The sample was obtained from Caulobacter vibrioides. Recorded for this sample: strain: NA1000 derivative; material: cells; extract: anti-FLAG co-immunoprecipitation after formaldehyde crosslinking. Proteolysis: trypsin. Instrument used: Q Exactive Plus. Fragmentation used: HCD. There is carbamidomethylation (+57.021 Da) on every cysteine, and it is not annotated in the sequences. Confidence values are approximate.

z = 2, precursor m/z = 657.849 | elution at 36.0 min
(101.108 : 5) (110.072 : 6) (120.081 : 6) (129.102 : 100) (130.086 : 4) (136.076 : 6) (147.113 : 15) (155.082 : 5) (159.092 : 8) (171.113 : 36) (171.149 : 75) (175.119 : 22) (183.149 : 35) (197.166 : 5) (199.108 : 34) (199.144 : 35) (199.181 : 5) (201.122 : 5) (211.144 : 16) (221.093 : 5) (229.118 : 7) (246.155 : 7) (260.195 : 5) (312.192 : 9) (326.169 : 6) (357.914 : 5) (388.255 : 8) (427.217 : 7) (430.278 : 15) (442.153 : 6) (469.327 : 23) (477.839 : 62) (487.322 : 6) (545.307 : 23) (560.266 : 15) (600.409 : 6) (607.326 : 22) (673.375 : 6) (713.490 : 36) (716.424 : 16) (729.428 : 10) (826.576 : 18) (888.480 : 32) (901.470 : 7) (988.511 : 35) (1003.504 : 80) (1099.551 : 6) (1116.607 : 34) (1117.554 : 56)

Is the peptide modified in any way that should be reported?
Modifications to report: none.

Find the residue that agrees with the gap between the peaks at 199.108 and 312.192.
Observed 113.084, residue mass 113.084, matched to leucine or isoleucine (L/I).

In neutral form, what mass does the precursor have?
Result 1313.683 Da; calc: (m/z − 1.00728) × 2.

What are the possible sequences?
{"TPIDGDTVEVLR": "99%"}

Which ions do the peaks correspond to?
* 175.119 = y1
* 716.424 = y6
* 888.480 = y8
* 1003.504 = y9
* 607.326 = y11++
* 199.108 = b2
* 312.192 = b3
* 427.217 = b4
* 1099.551 = y10-NH3
* 171.113 = a2
* 326.169 = internal PID
Likely also present: VVESGDALDAIAR [z=2] - b2 199.144, y2 246.155, y4 430.278, y5 545.307, y7 729.428, y9 901.470, y10 988.511, y11 1117.554